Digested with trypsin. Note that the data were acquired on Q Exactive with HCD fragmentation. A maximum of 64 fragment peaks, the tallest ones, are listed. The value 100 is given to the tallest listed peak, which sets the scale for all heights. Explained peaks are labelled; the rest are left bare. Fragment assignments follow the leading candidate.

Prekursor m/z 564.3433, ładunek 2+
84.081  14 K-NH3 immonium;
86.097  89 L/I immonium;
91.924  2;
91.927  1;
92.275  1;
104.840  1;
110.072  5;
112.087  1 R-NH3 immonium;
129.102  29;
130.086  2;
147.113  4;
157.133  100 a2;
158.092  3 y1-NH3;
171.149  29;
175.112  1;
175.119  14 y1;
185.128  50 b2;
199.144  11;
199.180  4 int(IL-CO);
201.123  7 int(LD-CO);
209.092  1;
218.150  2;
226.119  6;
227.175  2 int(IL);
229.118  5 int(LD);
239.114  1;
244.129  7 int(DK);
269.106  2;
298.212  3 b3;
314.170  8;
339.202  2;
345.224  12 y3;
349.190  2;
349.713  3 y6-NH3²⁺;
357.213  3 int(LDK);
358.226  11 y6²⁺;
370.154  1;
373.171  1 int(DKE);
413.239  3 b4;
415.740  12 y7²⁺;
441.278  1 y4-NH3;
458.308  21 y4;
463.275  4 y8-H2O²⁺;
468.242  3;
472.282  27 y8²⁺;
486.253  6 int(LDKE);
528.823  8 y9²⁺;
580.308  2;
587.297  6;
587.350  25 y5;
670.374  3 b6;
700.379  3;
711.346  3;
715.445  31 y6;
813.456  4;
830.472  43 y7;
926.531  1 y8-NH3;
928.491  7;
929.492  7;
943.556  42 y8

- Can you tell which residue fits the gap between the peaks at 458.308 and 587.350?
  The observed gap, 129.042, agrees with the residue mass of glutamate (E), 129.043.

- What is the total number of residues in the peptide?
  10 residues long.

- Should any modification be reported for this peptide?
  No.

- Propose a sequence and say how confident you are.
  {"AILDKEIGLR": 0.99}
Another precursor seems to contribute: VVDLITHMAK (2+, m/z 563.82): y1 147.113, b2 199.144, y2 218.150, b3 314.170, y3 349.190, y5 587.297, y6 700.379, y8 928.491